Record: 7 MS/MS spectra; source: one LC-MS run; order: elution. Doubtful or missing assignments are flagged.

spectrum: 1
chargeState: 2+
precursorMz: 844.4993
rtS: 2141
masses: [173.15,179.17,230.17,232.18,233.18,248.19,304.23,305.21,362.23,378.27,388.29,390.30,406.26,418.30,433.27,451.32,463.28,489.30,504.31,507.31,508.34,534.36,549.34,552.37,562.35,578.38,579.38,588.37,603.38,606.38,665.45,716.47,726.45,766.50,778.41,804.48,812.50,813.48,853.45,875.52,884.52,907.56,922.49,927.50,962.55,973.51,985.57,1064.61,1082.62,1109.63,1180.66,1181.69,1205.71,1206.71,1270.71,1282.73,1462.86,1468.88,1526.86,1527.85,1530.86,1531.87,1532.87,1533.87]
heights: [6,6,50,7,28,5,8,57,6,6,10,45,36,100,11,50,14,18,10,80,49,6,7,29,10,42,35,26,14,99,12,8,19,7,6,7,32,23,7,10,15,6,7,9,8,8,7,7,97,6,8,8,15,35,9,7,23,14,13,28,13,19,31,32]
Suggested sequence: [TMTpro]-TTVPTASFAGK[TMTpro], probability 99%
Elemental formula: C64[13C]14H128N14[15N]4O22 | Matched intensity: 51% | Cleavages seen: 10 of 10 | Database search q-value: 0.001 | Residues the ladder does not order: none
Fragment matches: 305.21 cleaved tag, 378.27 a1, 406.26 b1, 451.32 y1, 489.30 b2-H2O, 507.31 b2, 508.34 y2, 562.35 y3-NH3, 578.38 a3, 579.38 y3, 588.37 b3-H2O, 606.38 b3, 726.45 y4, 804.48 b5, 813.48 y5, 875.52 b6, 884.52 y6, 962.55 b7, 985.57 y7, 1064.61 y8-H2O, 1082.62 y8, 1109.63 b8, 1180.66 b9, 1181.69 y9, 1282.73 y10

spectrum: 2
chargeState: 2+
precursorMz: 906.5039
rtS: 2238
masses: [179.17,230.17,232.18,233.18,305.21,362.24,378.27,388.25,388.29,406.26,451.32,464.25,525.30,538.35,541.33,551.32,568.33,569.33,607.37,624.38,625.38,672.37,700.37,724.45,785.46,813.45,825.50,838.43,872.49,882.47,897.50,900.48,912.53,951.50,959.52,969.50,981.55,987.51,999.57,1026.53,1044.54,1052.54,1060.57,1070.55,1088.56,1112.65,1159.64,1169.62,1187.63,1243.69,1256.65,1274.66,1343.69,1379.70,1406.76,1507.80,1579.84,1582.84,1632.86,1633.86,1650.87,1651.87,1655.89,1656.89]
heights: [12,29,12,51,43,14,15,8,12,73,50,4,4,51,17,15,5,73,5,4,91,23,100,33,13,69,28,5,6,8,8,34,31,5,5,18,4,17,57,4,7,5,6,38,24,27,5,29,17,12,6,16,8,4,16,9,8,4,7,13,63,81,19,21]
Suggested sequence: [TMTpro]-TYMLSSTVSSK[TMTpro], probability 99%
Elemental formula: C67[13C]14H136N14[15N]4O25S | Matched intensity: 73% | Cleavages seen: 10 of 10 | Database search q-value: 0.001 | Residues the ladder does not order: none
Fragment matches: 305.21 cleaved tag, 378.27 a1, 406.26 b1, 451.32 y1, 538.35 y2, 541.33 a2, 551.32 b2-H2O, 569.33 b2, 607.37 y3-H2O, 625.38 y3, 672.37 a3, 700.37 b3, 724.45 y4, 785.46 a4, 813.45 b4, 825.50 y5, 872.49 a5, 882.47 b5-H2O, 897.50 precursor-H2O++, 900.48 b5, 912.53 y6, 959.52 a6, 969.50 b6-H2O, 981.55 y7-H2O, 987.51 b6, 999.57 y7, 1060.57 a7, 1070.55 b7-H2O, 1088.56 b7, 1112.65 y8, 1159.64 a8, 1169.62 b8-H2O, 1187.63 b8, 1243.69 y9, 1256.65 b9-H2O, 1274.66 b9, 1343.69 b10-H2O, 1406.76 y10

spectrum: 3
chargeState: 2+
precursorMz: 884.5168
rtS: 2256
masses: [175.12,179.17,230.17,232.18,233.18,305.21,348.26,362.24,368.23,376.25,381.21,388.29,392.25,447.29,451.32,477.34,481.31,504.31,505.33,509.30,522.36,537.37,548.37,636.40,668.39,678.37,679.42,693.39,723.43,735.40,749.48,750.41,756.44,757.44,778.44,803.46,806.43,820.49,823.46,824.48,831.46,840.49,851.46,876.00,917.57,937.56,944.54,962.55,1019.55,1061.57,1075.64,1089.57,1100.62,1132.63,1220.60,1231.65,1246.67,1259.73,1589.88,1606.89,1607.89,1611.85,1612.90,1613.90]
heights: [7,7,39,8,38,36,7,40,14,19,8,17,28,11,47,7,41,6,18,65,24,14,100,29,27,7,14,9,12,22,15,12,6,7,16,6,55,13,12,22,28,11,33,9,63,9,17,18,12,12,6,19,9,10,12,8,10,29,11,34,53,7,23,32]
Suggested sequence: [TMTpro]-GFPSGTPALNAK[TMTpro], probability 99%
Elemental formula: C68[13C]14H132N16[15N]4O22 | Matched intensity: 38% | Cleavages seen: 9 of 11 | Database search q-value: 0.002 | Residues the ladder does not order: P3-S4, P7-A8
Fragment matches: 305.21 cleaved tag, 362.24 b1, 451.32 y1, 481.31 a2, 505.33 y2-NH3, 509.30 b2, 522.36 y2, 636.40 y3, 693.39 b4, 749.48 y4, 750.41 b5, 823.46 a6, 851.46 b6, 876.00 precursor-NH3++, 917.57 y6, 1019.55 b8, 1075.64 y8, 1132.63 b9, 1246.67 b10, 1259.73 y10

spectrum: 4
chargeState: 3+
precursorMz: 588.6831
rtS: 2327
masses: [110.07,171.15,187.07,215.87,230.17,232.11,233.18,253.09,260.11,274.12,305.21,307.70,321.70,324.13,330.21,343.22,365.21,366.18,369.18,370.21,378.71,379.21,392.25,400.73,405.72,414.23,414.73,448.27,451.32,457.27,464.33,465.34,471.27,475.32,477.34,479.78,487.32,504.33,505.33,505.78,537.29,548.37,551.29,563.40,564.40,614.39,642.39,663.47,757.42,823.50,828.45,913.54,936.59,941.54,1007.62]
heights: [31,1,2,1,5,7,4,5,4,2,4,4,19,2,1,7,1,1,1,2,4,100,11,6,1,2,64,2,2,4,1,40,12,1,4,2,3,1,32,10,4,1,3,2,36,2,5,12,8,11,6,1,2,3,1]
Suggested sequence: [TMTpro]-SLHDALC[Propionamide]VVK[TMTpro], probability 70%; else none of these, probability 30%
Fragment matches: 110.07 Imm-H, 187.07 internal DA, 253.09 internal HD, 274.12 internal C[Propionamide]V, 305.21 cleaved tag, 321.70 b3++, 324.13 internal HDA, 366.18 internal LHD, 370.21 b4-H2O++, 379.21 b4++, 392.25 b1, 405.72 b5-H2O++, 414.73 b5++, 451.32 y1, 471.27 b6++, 477.34 a2, 487.32 b2-H2O, 505.33 b2, 614.39 a3, 642.39 b3, 757.42 b4, 823.50 y4, 828.45 b5, 913.54 a6, 936.59 y5, 941.54 b6, 1007.62 y6

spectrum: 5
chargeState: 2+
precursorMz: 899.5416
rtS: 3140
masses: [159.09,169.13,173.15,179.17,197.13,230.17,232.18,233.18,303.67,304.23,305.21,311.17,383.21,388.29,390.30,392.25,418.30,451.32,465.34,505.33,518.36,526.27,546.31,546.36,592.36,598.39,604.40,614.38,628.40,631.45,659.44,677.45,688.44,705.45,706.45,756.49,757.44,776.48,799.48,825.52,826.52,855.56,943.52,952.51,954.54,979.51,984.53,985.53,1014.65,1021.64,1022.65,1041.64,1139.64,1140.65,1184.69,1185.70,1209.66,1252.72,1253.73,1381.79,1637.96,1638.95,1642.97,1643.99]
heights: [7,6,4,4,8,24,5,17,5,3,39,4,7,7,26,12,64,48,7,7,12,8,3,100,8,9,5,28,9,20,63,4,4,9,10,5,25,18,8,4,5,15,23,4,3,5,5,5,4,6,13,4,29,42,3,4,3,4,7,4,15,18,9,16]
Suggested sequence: [TMTpro]-LQLPVWE[Methyl]YK[TMTpro], probability 90%
Elemental formula: C75[13C]14H138N14[15N]4O20 | Matched intensity: 61% | Cleavages seen: 8 of 8 | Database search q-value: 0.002 | Residues the ladder does not order: none
Fragment matches: 159.09 Imm-W, 169.13 internal PV-CO, 197.13 internal PV, 305.21 cleaved tag, 383.21 internal PVW, 390.30 a1, 418.30 b1, 451.32 y1, 518.36 a2, 526.27 internal PVWE[Methyl], 546.36 b2, 614.38 y2, 631.45 a3, 659.44 b3, 756.49 b4, 757.44 y3, 855.56 b5, 943.52 y4, 1041.64 b6, 1139.64 y6, 1184.69 b7, 1185.70 b7 iso1, 1252.72 y7

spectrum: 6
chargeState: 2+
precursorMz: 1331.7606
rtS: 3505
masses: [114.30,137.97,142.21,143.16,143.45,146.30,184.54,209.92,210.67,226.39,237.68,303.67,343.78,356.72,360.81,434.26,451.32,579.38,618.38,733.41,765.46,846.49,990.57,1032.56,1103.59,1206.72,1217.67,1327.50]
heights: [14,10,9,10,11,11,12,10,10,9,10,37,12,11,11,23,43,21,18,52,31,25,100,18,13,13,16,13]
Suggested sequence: [TMTpro]-EIADLGEALATAVIPQWQK[TMTpro] with an M+1 precursor, probability 99%
Elemental formula: C109[13C]14H199N25[15N]4O35 | Matched intensity: 60% | Cleavages seen: 10 of 18 | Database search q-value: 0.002 | Residues the ladder does not order: I2-A3, G6-E7, L9-I14, P15-Q16
Fragment matches: 434.26 b1, 451.32 y1, 579.38 y2, 618.38 b3, 733.41 b4, 765.46 y3, 846.49 b5, 990.57 y5, 1032.56 b7, 1103.59 b8

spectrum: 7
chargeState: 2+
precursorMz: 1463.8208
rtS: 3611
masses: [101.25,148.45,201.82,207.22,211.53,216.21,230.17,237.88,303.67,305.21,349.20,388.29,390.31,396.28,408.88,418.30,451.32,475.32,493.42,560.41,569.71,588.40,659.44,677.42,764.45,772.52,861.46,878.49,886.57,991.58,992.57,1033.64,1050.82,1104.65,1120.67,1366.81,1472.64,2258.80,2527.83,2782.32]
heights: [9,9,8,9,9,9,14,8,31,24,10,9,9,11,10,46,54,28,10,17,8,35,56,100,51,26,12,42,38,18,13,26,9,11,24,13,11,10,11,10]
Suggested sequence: [TMTpro]-LGLALNFSVFYYEILNSPEK[TMTpro] with an M+1 precursor, probability 99%
Elemental formula: C127[13C]14H215N25[15N]4O37 | Matched intensity: 72% | Cleavages seen: 14 of 19 | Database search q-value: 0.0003 | Residues the ladder does not order: V9-F10, Y11-I14, P18-E19
Fragment matches: 305.21 cleaved tag, 390.31 a1, 418.30 b1, 451.32 y1, 475.32 b2, 560.41 a3, 588.40 b3, 659.44 b4, 677.42 y3, 764.45 y4, 772.52 b5, 861.46 y5-NH3, 878.49 y5, 886.57 b6, 991.58 y6, 1033.64 b7, 1120.67 b8, 1366.81 b10

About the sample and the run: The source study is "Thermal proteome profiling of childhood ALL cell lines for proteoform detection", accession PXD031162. Species sampled: Homo sapiens. Conditions of this sample: material: cells; health: childhood B cell precursor acute lymphoblastic leukemia; extract: soluble protein after heat treatment; fraction: 56. Protein digestion was performed with trypsin. For these measurements the instrument was Q Exactive HF and fragmentation was done by HCD.